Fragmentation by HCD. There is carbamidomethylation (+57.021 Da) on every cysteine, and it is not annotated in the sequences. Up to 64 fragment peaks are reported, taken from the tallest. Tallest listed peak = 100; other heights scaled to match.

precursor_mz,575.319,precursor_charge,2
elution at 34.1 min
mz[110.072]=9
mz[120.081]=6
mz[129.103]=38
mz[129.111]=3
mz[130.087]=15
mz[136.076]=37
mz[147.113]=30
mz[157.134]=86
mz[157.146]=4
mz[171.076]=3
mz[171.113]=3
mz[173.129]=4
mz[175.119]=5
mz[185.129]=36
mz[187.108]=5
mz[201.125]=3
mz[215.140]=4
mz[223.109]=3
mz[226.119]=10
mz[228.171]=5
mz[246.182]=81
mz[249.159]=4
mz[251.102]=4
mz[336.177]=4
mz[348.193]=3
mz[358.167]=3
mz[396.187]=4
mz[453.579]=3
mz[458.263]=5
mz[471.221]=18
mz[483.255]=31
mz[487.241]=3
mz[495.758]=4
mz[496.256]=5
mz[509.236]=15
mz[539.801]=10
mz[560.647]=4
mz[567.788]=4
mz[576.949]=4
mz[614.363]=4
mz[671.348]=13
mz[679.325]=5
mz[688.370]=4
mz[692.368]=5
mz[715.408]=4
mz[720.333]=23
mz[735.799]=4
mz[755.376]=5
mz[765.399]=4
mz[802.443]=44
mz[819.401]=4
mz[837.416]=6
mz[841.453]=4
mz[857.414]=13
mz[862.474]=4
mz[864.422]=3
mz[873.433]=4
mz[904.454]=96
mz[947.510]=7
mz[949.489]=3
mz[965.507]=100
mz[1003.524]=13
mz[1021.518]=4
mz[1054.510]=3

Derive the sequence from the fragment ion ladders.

Converting the precursor at m/z 575.319 (2+) to neutral mass gives 1148.623 Da.

y series, read from the C-terminus, starting from water plus a proton (19.018):
y1 147.113: +128.095 = K
y2 246.182: +99.069 = V
y4 458.263: +212.081 = a gap that may be D + P (this step gives no order)
y5 614.363: +156.100 = R
y6 715.408: +101.045 = T
y7 802.443: +87.035 = S
y8 965.507: +163.064 = Y
Remaining mass between the last y ion and MH+: 184.12 = a gap that may be A + L/I (this step gives no order)

The b ladder begins at 1.007 (a proton) and is read from the N-terminus:
b2 185.129: +184.122 = a gap that may be A + L/I (this step gives no order)
b3 348.193: +163.064 = Y
b ion 692.368: +344.175 = unidentified residues
b ion 904.454: +212.086 = a gap that may be D + P (this step gives no order)
b ion 1003.524: +99.070 = V
Last b ion to whole peptide (MH+, less water): 128.10 = K

The steps fix [gap 184.122]YSTR[gap 212.086]VK, where a mass stands for residues that they leave open.

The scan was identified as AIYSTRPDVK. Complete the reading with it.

184.122: AI, 184.121 by calculation
212.086: PD, 212.080 by calculation
Its calculated mass is 1148.619 Da, and the precursor gives 1148.623.

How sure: 0.99
What each peak is:
  129.103 y_1-H2O
  130.087 y_1-NH3
  136.076 imm(Y)
  147.113 y_1
  157.134 a_2
  185.129 b_2
  223.109 internal YS-CO
  228.171 y_2-H2O
  246.182 y_2
  251.102 internal YS
  348.193 b_3
  458.263 y_4
  483.255 y_8^2
  539.801 y_9^2
  614.363 y_5
  692.368 b_6
  715.408 y_6
  802.443 y_7
  904.454 b_8
  965.507 y_8
  1003.524 b_9